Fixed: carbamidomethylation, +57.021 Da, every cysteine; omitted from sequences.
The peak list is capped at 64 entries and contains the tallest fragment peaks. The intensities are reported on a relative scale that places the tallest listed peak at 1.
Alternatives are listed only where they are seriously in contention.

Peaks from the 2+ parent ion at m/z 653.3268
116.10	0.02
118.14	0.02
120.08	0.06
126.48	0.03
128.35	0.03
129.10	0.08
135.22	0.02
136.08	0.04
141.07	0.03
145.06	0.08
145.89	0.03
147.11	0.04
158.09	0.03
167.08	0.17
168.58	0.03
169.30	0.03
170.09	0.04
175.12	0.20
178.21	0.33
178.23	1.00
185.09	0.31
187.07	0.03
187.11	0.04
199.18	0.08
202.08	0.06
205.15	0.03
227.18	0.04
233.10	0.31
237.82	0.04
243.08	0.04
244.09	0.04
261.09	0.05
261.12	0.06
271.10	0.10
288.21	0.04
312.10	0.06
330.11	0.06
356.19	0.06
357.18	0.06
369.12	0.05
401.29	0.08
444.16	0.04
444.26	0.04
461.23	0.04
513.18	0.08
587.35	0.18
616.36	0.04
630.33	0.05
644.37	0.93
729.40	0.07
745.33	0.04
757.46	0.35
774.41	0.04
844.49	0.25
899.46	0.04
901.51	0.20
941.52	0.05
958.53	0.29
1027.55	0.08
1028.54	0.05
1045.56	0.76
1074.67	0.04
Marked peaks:
y1 175.12
y2 288.21
y3 401.29
y5 587.35
y6 644.37
y7 757.46
y8 844.49
y9 901.51
y10 958.53
y11 1045.56
b2 261.09
y1-NH3 158.09
y10-NH3 941.52
y11-H2O 1027.55
y11-NH3 1028.54
b2-H2O 243.08
b3-H2O 330.11
b5-H2O 444.16
a2 233.10
int(SG) 145.06
int(GE) 187.07
int(LL-CO) 199.18
int(SGG) 202.08
int(LL) 227.18
int(GGE) 244.09
int(IGGE) 357.18
Proposed peptide: EMSGGSIGGELLR - 99%
Molecular formula: C53H92N16O20S; Precursor error: -0.3 ppm; Explained intensity: 58%; Cleavages seen: 10 of 12; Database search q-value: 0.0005; Order not fixed by the main ion series: E1-M2, G9-E10

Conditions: organism=Arabidopsis thaliana. The sample: strain: Col-0; method: IP-MS, 140 min gradient, Orbitrap. Proteolytic enzyme: trypsin. For these spectra the fragmentation method was HCD.